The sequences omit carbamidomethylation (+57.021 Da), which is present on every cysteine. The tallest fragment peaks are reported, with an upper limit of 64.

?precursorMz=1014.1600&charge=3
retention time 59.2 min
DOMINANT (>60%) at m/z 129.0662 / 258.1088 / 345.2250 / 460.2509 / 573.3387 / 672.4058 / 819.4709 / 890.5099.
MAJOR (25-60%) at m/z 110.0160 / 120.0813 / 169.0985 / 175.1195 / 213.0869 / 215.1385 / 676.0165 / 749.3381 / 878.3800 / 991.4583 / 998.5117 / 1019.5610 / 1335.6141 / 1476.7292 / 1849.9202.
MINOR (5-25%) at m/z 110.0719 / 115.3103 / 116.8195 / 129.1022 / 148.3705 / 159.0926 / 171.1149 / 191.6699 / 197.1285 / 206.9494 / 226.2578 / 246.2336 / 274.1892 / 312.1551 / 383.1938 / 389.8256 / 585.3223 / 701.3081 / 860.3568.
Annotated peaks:
175.1195  y1 +R
274.1892  y2 +V
345.2250  y3 +A
460.2509  y4 +D
573.3387  y5 +I
672.4058  y6 +V
819.4709  y7 +F
890.5099  y8 +A
1019.5610  y9 +E
1476.7292  y14
312.1551  b3-H2O
215.1385  a2
129.0662  GA internal
171.1149  IG internal
258.1088  QE internal
120.0813  imm F
Best candidate: EISFDTMQQELQIGADDVEAFVIDAVR selected as M+1
How sure: probable, 85%
Lower-ranked matches: other (outside chance, 15%)
Modified residues: none | Chemical formula: C132H207N33O47S | Theoretical neutral mass: 3038.4543 Da | Share of listed intensity explained: 60% | Species: Homo sapiens | Order not shown by the fragments: E1-I13, G14-V18

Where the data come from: The sample was obtained from Homo sapiens. The proteins had been digested by trypsin. The peptide ions were fragmented by HCD.